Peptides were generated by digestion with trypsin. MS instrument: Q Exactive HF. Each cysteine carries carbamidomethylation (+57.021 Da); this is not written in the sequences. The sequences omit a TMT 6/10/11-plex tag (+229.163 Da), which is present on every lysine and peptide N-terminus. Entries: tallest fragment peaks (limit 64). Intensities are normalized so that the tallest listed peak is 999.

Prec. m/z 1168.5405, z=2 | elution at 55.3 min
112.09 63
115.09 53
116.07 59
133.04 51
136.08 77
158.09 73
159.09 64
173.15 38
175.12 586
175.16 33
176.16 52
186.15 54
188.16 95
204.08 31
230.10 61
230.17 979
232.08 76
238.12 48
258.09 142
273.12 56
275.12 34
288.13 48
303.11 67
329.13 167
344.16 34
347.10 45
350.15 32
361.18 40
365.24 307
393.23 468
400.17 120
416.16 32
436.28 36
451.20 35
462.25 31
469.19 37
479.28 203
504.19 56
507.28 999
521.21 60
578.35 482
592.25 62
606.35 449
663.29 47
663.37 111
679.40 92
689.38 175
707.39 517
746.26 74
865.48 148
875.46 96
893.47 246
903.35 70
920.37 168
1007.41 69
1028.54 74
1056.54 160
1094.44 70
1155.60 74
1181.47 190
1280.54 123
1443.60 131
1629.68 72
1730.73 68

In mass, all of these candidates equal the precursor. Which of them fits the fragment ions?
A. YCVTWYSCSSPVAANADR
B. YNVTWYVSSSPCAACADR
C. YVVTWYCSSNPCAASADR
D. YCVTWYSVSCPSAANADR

It is B, YNVTWYVSSSPCAACADR. Totals of matched b and y ions: 3 for A, 20 for B, 3 for C and 3 for D.

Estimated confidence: confident, 99%
Fragment matches: b2 at 507.28, cleaved tag at 230.17, y1 at 175.12, b4 at 707.39, a3 at 578.35, b1 at 393.23, b3 at 606.35, a1 at 365.24, b5 at 893.47, a2 at 479.28, y11 at 1181.47, b4-H2O at 689.38, y8 at 920.37, int(PCA) at 329.13, b6 at 1056.54, a5 at 865.48, int(PC) at 258.09, y13 at 1443.60, y12 at 1280.54, int(PCAA) at 400.17, b5-H2O at 875.46, a4 at 679.40, immonium Y at 136.08, int(CA) at 232.08, a6 at 1028.54, b7 at 1155.60, y1-NH3 at 158.09, y14 at 1629.68, y10 at 1094.44, y8-NH3 at 903.35, y9 at 1007.41, y15 at 1730.73, int(CAA) at 303.11, immonium W at 159.09, immonium R-NH3 at 112.09, y5 at 592.25, int(PC-CO) at 230.10, y4 at 521.21, y2-NH3 at 273.12, y4-NH3 at 504.19, immonium C(cam) at 133.04, int(TW) at 288.13, y6 at 663.29, int(CAD) at 347.10, y3 at 361.18, int(TWY) at 451.20, y3-NH3 at 344.16, int(WY) at 350.15, int(SPCA) at 416.16, int(CA-CO) at 204.08